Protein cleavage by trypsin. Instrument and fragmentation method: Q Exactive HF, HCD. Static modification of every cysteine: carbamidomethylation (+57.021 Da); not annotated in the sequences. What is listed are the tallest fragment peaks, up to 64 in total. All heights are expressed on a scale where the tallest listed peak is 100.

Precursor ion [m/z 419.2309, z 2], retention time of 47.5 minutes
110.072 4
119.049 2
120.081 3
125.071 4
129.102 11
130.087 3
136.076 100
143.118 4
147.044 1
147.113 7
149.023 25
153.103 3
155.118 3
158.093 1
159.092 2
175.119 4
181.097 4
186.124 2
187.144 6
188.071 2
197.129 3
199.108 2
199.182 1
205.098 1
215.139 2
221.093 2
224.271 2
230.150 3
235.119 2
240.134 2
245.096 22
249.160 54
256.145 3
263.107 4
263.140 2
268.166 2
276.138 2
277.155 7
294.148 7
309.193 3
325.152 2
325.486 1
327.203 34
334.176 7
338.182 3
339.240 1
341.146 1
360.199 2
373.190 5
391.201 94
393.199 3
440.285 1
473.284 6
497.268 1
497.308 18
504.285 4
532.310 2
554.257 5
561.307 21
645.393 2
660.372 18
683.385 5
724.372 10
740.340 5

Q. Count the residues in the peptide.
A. 7 residues in total.

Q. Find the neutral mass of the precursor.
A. Take the m/z, subtract 1.00728, multiply what remains by 2, and you get 836.447 Da.

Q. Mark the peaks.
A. 147.113 (y1 +K), 294.148 (y2 +M(+15.99)), 391.201 (y3 +P), 504.285 (y4 +L), 561.307 (y5 +G), 724.372 (y6 +Y), 277.155 (b2 +LY), 334.176 (b3 +G), 129.102 (y1-H2O), 130.087 (y1-NH3), 230.150 (y2-CH4SO), 276.138 (y2-H2O), 327.203 (y3-CH4SO), 373.190 (y3-H2O), 440.285 (y4-CH4SO), 497.308 (y5-CH4SO), 660.372 (y6-CH4SO), 249.160 (a2), 221.093 (internal YG), 245.096 (internal PM(+15.99)), 268.166 (internal GLP), 136.076 (imm. Y)

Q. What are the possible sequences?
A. LYGLPM(+15.99)K
Certainty: high

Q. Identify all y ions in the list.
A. y1, y2, y3, y4, y5 and y6.

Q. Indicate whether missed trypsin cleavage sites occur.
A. No site was missed.

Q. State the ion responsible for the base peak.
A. m/z 136.076 = imm. Y; the immonium ion of tyrosine.